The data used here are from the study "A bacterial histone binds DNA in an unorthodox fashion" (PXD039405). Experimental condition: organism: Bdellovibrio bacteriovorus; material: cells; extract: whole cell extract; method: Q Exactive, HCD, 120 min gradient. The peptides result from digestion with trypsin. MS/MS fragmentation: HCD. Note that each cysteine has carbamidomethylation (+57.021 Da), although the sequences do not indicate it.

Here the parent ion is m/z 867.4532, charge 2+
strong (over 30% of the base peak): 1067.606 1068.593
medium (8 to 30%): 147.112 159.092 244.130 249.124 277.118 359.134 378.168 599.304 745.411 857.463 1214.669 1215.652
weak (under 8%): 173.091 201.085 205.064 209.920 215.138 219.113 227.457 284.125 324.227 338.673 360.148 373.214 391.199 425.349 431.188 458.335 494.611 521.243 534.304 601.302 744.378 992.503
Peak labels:
  147.112 y1 +K
  744.378 y6
  857.463 y7 +I
  1067.606 y9 +PI
  534.304 y9^2
  1214.669 y10 +F
  277.118 b2 +FE
  378.168 b3 +T
  431.188 b4-H2O
  249.124 a2
  173.091 internal TA
  219.113 internal AF
  244.130 internal TAA
  324.227 internal PII
  391.199 internal TAAF
Best hit: FETAAFPIIQNFHAK [very high]
PTMs: none
Molecular formula: C83H120N20O21
Calculated monoisotopic mass: 1732.8937 Da
Bonds covered: 7 of 14
Protein's organism: Bdellovibrio bacteriovorus
Measured neutral mass: 1732.892 Da